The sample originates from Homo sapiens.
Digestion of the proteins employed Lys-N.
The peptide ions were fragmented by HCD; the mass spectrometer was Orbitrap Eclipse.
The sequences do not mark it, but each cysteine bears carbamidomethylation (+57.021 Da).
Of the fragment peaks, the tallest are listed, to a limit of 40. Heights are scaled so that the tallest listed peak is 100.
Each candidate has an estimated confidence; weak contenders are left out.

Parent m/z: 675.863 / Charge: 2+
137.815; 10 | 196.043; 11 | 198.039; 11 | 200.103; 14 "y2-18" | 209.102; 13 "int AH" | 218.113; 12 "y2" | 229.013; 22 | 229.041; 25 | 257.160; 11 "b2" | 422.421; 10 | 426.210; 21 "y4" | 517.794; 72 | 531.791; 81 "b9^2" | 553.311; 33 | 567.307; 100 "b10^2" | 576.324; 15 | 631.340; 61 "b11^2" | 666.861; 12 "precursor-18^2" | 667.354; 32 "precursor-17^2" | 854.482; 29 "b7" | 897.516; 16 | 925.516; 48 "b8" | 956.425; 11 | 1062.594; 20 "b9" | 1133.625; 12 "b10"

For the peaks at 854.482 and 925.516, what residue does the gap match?
A residue mass of 71.037, that of alanine (A), matches the observed gap of 71.034.

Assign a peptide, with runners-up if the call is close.
* KQRQLAEAHAQA, probability 99%